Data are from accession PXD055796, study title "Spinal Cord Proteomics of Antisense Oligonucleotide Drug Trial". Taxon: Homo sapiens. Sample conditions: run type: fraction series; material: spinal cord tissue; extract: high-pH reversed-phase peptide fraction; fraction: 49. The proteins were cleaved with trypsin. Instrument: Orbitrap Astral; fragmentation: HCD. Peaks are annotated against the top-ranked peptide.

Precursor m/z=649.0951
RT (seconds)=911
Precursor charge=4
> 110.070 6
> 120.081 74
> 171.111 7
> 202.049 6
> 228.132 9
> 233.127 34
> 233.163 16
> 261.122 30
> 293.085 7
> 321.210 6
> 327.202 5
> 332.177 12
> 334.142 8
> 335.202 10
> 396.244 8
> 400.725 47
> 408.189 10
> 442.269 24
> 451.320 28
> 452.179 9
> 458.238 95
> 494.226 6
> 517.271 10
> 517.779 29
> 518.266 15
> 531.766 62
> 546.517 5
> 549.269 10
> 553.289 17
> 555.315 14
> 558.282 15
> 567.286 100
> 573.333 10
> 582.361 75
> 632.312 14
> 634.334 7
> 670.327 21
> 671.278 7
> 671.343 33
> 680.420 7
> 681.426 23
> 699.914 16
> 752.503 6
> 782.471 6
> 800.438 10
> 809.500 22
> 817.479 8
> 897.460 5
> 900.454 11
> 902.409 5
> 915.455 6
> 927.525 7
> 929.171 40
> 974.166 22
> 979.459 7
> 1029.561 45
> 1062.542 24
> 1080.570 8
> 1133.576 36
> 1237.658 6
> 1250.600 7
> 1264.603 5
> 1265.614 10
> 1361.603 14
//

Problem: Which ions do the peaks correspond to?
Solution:
mz,ion
451.320,y1
582.361,y2
681.426,y3
809.500,y4
897.460,y12^2
442.269,b1
335.202,b3^2
800.438,b4
400.725,b4^2
915.455,b5
458.238,b5^2
1062.542,b6
531.766,b6^2
1133.576,b7
567.286,b7^2
1264.603,b8
558.282,b7-H2O^2
228.132,int. NI
233.127,int. PY-CO
261.122,int. PY
408.189,int. PYF
110.070,H immonium
120.081,F immonium

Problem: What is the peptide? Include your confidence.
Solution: (tmtpro)-HNIMDFAMPYFIQVMK(tmtpro) (99%)